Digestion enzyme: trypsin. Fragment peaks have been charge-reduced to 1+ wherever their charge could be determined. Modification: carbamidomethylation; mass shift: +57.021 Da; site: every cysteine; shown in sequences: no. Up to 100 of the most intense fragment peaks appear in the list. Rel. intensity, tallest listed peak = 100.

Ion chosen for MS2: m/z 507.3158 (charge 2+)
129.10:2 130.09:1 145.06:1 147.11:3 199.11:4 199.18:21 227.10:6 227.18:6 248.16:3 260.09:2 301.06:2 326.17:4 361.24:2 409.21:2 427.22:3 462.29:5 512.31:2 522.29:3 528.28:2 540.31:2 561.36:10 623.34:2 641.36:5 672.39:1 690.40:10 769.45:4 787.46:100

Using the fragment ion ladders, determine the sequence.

The precursor, m/z 507.3158 with charge state 2+, has neutral mass 1012.617 Da.

In the y series, reading runs from the C-terminus and begins at water plus a proton (19.018):
y1 147.11: +128.09 = K
y2 248.16: +101.05 = T
y3 361.24: +113.08 = L/I
y4 462.29: +101.05 = T
y5 561.36: +99.07 = V
y6 690.40: +129.04 = E
y7 787.46: +97.06 = P
From: last y ion; to: whole peptide (MH+); difference: 226.16 = a mass that would fit L/I + L/I

So far the sequence reads [226.16 Da]PEVTLTK, with masses in place of the unread parts. L = Leu or Ile.

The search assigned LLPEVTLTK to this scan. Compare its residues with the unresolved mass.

- LL: calculated 226.168, observed 226.16
Whole peptide: calculated 1012.617 Da, measured 1012.617.

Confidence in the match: very strong, 99%
Labelled peaks:
- y(1)-H2O, 129.10
- y(1)-NH3, 130.09
- y(1), 147.11
- PE-CO internal, 199.11
- a(2), 199.18
- PE internal, 227.10
- b(2), 227.18
- y(2), 248.16
- PEV internal, 326.17
- y(3), 361.24
- PEVT internal, 427.22
- y(4), 462.29
- PEVTL internal, 540.31
- y(5), 561.36
- y(6)-H2O, 672.39
- y(6), 690.40
- y(7)-H2O, 769.45
- y(7), 787.46